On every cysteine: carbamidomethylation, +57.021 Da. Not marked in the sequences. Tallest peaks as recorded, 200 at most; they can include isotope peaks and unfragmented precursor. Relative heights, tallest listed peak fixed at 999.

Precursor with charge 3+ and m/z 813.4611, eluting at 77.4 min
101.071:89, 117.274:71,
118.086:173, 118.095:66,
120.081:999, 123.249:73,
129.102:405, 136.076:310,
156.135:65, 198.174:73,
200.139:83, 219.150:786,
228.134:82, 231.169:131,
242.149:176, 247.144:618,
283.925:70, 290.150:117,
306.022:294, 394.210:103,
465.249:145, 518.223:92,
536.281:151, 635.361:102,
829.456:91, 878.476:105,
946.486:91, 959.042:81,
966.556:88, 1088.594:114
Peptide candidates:
1) FVFAAVKDTILQLNLKEYNLV (prob. 90%)
Modifications: none
Formula: C116H184N26O31
Calculated monoisotopic mass: 2437.3621 Da
Explained intensity: 75%
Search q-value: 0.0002
Neutral mass: 2437.361 Da
Order not shown by the fragments: F1-V2, K7-D8, T9-N19
Annotation: {"120.081": "F immonium", "219.150": "a2+", "247.144": "b2+", "136.076": "Y immonium", "242.149": "internal-LQ", "118.086": "y1+", "536.281": "b5+", "465.249": "b4+", "231.169": "y2+", "290.150": "internal-FAA", "1088.594": "y9-NH3+", "878.476": "b8+", "394.210": "b3+", "635.361": "b6+", "829.456": "y14-H2O++", "101.071": "Q immonium", "200.139": "internal-LN-CO", "228.134": "internal-LN"}

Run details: The sample was sourced from Homo sapiens. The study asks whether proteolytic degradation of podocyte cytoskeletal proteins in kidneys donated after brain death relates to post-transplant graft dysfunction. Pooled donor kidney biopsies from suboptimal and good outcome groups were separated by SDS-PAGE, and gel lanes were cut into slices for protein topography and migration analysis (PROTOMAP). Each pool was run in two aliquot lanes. Digestion of the proteins employed trypsin. Mass spectrometer used: Q Exactive HF.